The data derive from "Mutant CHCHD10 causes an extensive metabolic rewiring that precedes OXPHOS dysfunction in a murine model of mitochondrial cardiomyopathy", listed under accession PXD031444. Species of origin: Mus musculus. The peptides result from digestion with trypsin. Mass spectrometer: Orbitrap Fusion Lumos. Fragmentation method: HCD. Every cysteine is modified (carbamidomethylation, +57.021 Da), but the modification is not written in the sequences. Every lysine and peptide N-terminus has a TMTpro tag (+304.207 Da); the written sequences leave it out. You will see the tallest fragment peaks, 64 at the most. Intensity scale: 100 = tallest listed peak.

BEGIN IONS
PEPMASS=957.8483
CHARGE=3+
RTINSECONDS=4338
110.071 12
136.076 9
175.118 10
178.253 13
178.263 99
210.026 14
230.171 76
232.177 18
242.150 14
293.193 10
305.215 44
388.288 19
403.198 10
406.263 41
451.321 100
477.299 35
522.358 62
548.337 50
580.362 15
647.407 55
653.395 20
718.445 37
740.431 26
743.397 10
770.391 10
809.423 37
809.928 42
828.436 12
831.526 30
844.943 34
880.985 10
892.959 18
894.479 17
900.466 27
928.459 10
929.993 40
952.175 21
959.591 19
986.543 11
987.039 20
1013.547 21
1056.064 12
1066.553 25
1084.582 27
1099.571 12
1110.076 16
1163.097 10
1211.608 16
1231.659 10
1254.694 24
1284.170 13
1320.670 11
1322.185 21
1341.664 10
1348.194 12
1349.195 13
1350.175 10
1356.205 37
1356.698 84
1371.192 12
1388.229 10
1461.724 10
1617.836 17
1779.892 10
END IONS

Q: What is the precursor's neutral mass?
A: By the relation M = (m/z − 1.00728) × 3, M is 2870.523 Da.

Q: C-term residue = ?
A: Residue: lysine (K).

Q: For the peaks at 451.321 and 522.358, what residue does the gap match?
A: The gap equals 71.037 and corresponds to alanine (A), which has a residue mass of 71.037.

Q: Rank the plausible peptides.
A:
- TAAVALQEEREDAVALCSMAK [99%]

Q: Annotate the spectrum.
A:
internal LQ	242.150
whole tag	305.215
b1	406.263
y1	451.321
b2	477.299
y2	522.358
b3	548.337
b4	647.407
y3	653.395
b5	718.445
y4	740.431
b11-NH3(2+)	743.397
b12(2+)	809.423
b12(2+) M+1	809.928
b6	831.526
b13(2+)	844.943
b14(2+)	894.479
y5	900.466
b15(2+)	929.993
precursor-NH3(3+)	952.175
b7	959.591
b16(2+)	986.543
b16(2+) M+1	987.039
y6	1013.547
b17(2+)	1066.553
y7	1084.582
b18(2+)	1110.076
y9	1254.694
b12	1617.836